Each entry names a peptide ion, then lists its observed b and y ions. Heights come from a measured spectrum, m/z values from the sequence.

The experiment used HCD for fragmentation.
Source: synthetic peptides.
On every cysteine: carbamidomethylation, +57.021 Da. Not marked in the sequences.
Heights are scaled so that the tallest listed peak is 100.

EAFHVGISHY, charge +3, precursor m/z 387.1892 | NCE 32
pk 182.081 25.7 (y1)
pk 243.111 10.3 (b4++)
pk 319.140 98.3 (y2)
pk 406.172 100.0 (y3)
pk 406.706 69.1 (y7++)
pk 480.240 27.0 (y8++)
pk 515.759 4.9 (y9++)
pk 519.256 15.1 (y4)
pk 576.278 91.6 (y5)
pk 675.346 71.4 (y6)
pk 812.405 6.7 (y7)

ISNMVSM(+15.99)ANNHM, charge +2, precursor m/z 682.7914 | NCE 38
pk 201.123 25.1 (b2)
pk 287.117 81.5 (y2)
pk 315.166 100.0 (b3)
pk 401.160 22.1 (y3)
pk 446.207 16.8 (b4)
pk 515.203 27.1 (y4)
pk 586.240 43.3 (y5)
pk 733.276 10.4 (y6)
pk 820.308 61.9 (y7)
pk 919.376 26.5 (y8)

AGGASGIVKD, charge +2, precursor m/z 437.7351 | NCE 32
pk 129.066 64.7 (b2)
pk 134.045 12.3 (y1)
pk 186.087 69.8 (b3)
pk 257.124 11.7 (b4)
pk 262.140 100.0 (y2)
pk 309.676 5.5 (y6++)
pk 344.156 2.5 (b5)
pk 345.195 2.2 (y7++)
pk 361.208 52.1 (y3)
pk 401.178 6.9 (b6)
pk 474.292 8.5 (y4)
pk 531.314 36.0 (y5)
pk 618.346 65.9 (y6)
pk 689.383 15.0 (y7)
pk 746.404 49.2 (y8)
pk 803.426 59.5 (y9)

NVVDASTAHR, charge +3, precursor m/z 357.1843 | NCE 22
pk 175.119 27.6 (y1)
pk 214.119 22.9 (b2)
pk 286.151 18.3 (y5++)
pk 321.670 31.1 (y6++)
pk 379.183 57.5 (y7++)
pk 383.215 17.9 (y3)
pk 428.717 100.0 (y8++)
pk 478.251 7.8 (y9++)
pk 484.263 13.3 (y4)
pk 571.295 31.3 (y5)
pk 642.332 35.2 (y6)
pk 757.359 38.7 (y7)

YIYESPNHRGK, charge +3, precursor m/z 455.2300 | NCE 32
pk 147.113 2.0 (y1)
pk 204.134 5.7 (y2)
pk 277.155 22.0 (b2)
pk 306.172 4.3 (y5++)
pk 354.699 43.9 (y6++)
pk 360.235 8.3 (y3)
pk 398.215 91.1 (y7++)
pk 440.218 1.2 (b3)
pk 462.736 18.9 (y8++)
pk 497.294 14.8 (y4)
pk 544.268 100.0 (y9++)
pk 600.810 16.3 (y10++)
pk 611.337 11.5 (y5)
pk 708.390 47.2 (y6)
pk 795.422 41.1 (y7)
pk 924.465 14.7 (y8)
pk 1087.528 2.4 (y9)

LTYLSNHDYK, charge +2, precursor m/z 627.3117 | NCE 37
pk 147.113 63.5 (y1)
pk 215.139 50.4 (b2)
pk 310.176 55.6 (y2)
pk 378.202 7.6 (b3)
pk 425.203 22.5 (y3)
pk 438.714 7.6 (y7++)
pk 520.246 7.8 (y8++)
pk 562.262 45.2 (y4)
pk 676.305 19.1 (y5)
pk 763.337 100.0 (y6)
pk 876.421 81.8 (y7)
pk 944.447 7.3 (b8)
pk 1039.484 41.8 (y8)
pk 1140.532 16.4 (y9)

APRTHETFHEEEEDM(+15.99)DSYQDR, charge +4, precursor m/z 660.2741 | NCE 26
pk 175.119 12.2 (y1)
pk 290.146 13.0 (y2)
pk 291.138 7.4 (y4++)
pk 334.654 8.5 (y5++)
pk 346.677 2.8 (b6++)
pk 392.167 2.9 (y6++)
pk 418.204 42.8 (y3)
pk 465.685 9.4 (y7++)
pk 488.888 4.0 (b12+++)
pk 523.198 4.6 (y8++)
pk 531.902 3.4 (b13+++)
pk 539.265 4.5 (b9++)
pk 570.245 48.6 (b14+++)
pk 581.268 58.7 (y4)
pk 603.786 7.5 (b10++)
pk 619.257 38.0 (b15+++)
pk 657.599 38.7 (b16+++)
pk 668.300 68.8 (y5)
pk 668.307 68.8 (b11++)
pk 686.610 26.9 (b17+++)
pk 732.829 20.6 (b12++)
pk 783.327 59.8 (y6)
pk 797.350 42.0 (b13++)
pk 854.864 100.0 (b14++)
pk 928.381 15.5 (b15++)
pk 940.464 4.0 (b8)
pk 985.895 13.1 (b16++)
pk 1029.411 4.4 (b17++)

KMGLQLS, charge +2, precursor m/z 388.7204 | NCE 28
pk 106.050 57.4 (y1)
pk 219.134 60.9 (y2)
pk 260.143 9.7 (b2)
pk 279.657 13.7 (b5++)
pk 317.164 13.5 (b3)
pk 430.248 66.1 (b4)
pk 558.307 100.0 (b5)
pk 648.339 20.8 (y6)
pk 671.391 25.1 (b6)

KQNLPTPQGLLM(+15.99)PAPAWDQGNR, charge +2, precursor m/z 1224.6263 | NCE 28
pk 175.119 15.3 (y1)
pk 257.161 8.4 (b2)
pk 346.183 12.8 (y3)
pk 474.242 100.0 (y4)
pk 484.288 64.5 (b4)
pk 581.341 7.9 (b5)
pk 589.269 18.7 (y5)
pk 682.388 62.7 (b6)
pk 775.348 14.2 (y6)
pk 883.936 8.0 (y16++)
pk 907.500 13.1 (b8)
pk 943.438 76.1 (y8)
pk 982.986 16.2 (y18++)
pk 1039.528 11.7 (y19++)
pk 1077.605 11.6 (b10)
pk 1096.549 10.5 (y20++)
pk 1111.528 86.8 (y10)
pk 1160.579 10.2 (y21++)
pk 1190.689 31.4 (b11)
pk 1258.563 19.1 (y11)
pk 1337.725 38.3 (b12)
pk 1371.647 10.7 (y12)
pk 1505.814 22.9 (b14)
pk 1541.753 10.5 (y14)
pk 1766.864 25.2 (y16)
pk 1964.965 21.2 (y18)